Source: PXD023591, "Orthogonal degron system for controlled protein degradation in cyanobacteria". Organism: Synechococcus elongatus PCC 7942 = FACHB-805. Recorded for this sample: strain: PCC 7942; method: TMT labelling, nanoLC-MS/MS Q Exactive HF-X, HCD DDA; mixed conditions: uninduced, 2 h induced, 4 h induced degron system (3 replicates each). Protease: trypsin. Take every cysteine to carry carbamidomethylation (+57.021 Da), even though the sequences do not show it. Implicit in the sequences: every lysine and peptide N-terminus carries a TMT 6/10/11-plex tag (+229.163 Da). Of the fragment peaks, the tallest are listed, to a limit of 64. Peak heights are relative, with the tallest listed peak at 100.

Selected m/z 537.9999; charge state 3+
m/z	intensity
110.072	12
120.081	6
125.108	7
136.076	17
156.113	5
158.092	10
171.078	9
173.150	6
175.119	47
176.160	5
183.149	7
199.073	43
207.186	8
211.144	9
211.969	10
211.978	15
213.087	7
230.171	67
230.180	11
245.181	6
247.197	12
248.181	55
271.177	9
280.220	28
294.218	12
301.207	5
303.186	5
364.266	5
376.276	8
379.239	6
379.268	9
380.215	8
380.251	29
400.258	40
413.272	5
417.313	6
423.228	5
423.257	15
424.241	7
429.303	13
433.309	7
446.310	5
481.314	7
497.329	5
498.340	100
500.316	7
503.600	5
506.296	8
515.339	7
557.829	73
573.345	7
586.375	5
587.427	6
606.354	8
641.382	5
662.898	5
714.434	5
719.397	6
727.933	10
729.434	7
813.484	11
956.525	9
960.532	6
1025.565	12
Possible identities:
* KPDLSDPILR [0.99]
PTMs: only the fixed ones | Molecular formula: C67[13C]8H128N16[15N]2O20 | Cleavages seen: 7 of 9 | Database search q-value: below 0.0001 | Protein: Cytochrome b6-f complex subunit 4 (petD, Q54710) | Protein positions: 6-15 | Organism: Synechococcus elongatus | Measured neutral mass: 1610.978 Da | Order not fixed by the main ion series: P2-D3, L4-S5
Matched peaks: y1-NH3 158.092 | y1 175.119 | cleaved tag 230.171 | y2-NH3 271.177 | b1 2+ 294.218 | b3 2+ 400.258 | y4-NH3 481.314 | y4 498.340 | b5 2+ 500.316 | b6 2+ 557.829 | b1 587.427 | b7 2+ 606.354 | b8 2+ 662.898 | y7 813.484 | y9 1025.565